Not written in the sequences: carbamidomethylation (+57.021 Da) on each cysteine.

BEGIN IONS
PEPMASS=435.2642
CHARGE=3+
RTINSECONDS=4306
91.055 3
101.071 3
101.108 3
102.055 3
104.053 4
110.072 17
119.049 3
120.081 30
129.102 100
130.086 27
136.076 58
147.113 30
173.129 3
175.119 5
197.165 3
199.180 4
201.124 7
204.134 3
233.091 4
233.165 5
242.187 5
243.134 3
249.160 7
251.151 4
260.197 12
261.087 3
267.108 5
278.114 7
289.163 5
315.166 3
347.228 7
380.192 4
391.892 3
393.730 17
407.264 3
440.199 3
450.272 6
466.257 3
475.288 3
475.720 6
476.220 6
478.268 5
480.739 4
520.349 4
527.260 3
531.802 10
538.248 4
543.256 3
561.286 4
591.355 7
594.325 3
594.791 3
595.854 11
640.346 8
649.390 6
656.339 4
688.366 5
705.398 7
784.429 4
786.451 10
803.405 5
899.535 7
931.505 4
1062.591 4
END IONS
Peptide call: IKYLHELFLK
Certainty: 99%
Modifications: none; Monoisotopic mass: 1302.7700 Da; Measured neutral mass: 1302.771 Da; Residues the ladder does not order: none
Peak identities:
101.108 → immonium K
102.055 → immonium E
110.072 → immonium H
120.081 → immonium F
129.102 → y1-H2O
130.086 → y1-NH3
136.076 → immonium Y
147.113 → y1
204.134 → y3++
242.187 → b2
243.134 → internal EL
251.151 → internal LH
260.197 → y2
267.108 → internal HE
380.192 → internal LHE
393.730 → y6++
407.264 → y3
450.272 → y7++
520.349 → y4
527.260 → internal HELF
531.802 → y8++
543.256 → internal YLHE
595.854 → y9++
649.390 → y5
784.429 → b6
786.451 → y6
899.535 → y7
1062.591 → y8

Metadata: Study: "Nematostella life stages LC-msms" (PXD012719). The sample under study is from Nematostella vectensis. Proteins were digested with trypsin. Measured on Q Exactive (HCD).